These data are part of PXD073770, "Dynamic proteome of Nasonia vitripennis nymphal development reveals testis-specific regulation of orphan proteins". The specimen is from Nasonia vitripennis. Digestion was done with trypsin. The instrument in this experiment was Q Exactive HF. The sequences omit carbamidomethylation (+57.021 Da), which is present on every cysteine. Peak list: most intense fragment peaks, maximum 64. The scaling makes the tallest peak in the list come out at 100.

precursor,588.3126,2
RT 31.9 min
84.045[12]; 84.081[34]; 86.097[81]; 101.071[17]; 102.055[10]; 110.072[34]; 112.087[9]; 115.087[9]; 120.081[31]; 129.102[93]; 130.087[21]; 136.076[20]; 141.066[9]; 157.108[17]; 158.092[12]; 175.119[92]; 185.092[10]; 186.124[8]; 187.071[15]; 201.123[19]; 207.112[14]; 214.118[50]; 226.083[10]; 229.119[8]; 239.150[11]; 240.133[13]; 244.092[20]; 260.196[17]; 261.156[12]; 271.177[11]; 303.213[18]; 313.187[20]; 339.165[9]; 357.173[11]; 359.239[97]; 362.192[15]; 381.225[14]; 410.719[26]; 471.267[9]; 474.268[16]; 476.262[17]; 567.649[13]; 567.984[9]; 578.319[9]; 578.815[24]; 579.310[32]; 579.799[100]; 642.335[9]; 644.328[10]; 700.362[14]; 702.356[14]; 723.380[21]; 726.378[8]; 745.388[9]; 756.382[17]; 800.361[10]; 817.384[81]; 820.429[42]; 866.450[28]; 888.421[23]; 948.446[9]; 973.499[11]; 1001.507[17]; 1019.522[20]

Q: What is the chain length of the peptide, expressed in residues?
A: Residues: 10.

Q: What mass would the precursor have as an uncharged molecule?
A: 1174.611 Da. Working: subtract the proton mass 1.00728 from the m/z, then multiply by 2.

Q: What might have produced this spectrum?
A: RGVYPEDALR 0.99

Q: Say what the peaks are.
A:
175.119 y1
359.239 y3
474.268 y4
700.362 y6
1019.522 y9
476.262 b4
702.356 b6
817.384 b7
888.421 b8
1001.507 b9
157.108 y1-H2O
158.092 y1-NH3
271.177 y2-NH3
800.361 b7-NH3
579.310 parent-H2O 2+
579.799 parent-NH3 2+
187.071 internal DA
84.045 E-H2O immonium
86.097 L/I immonium
102.055 E immonium
112.087 R-NH3 immonium
136.076 Y immonium

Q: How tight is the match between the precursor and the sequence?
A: The expected m/z is 588.3120, making the error +1.0 ppm.

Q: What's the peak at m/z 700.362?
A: That's y6 at m/z 700.362, in other words the last 6 residues (PEDALR), charge 1+.

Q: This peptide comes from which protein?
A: MICOS complex subunit MIC60 (100123668, A0A7M7LUE4), residues 609 to 618.

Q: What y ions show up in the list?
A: y1, y3, y4, y6 and y9.